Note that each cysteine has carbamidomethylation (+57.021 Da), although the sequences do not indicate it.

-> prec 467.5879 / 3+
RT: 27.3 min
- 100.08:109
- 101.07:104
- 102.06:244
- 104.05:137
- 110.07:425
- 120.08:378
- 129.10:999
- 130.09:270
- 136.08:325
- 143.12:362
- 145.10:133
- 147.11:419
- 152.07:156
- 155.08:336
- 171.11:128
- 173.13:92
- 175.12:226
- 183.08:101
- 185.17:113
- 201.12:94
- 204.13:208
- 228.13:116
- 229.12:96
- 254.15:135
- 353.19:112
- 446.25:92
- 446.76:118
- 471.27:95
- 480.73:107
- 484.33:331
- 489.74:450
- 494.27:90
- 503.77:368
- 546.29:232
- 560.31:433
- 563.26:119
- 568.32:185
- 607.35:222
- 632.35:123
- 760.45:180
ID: (-17.03)-QAVLDMKEDLKK (near certain)
Precursor error: +2.7 ppm; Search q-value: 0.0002; From protein: Orotidine 5'-phosphate decarboxylase (pyrF, B0MGR1); Position in protein: 292-303
Ion assignments:
129.10,y1-H2O+
560.31,y9++
147.11,y1+
503.77,y8++
155.08,a2+
130.09,y1-NH3+
102.06,immonium E
760.45,y6+
104.05,immonium M
254.15,a3+
632.35,y5+
101.07,immonium Q
183.08,b2+
446.25,y7++

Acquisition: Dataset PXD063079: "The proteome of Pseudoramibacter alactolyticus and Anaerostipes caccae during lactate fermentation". Species in the dataset: Anaerostipes caccae and Pseudoramibacter alactolyticus. Recorded for this sample: material: cells; time: mid-exponential phase. enzyme=trypsin. Peptides were fragmented with HCD and the spectra were recorded on Q Exactive.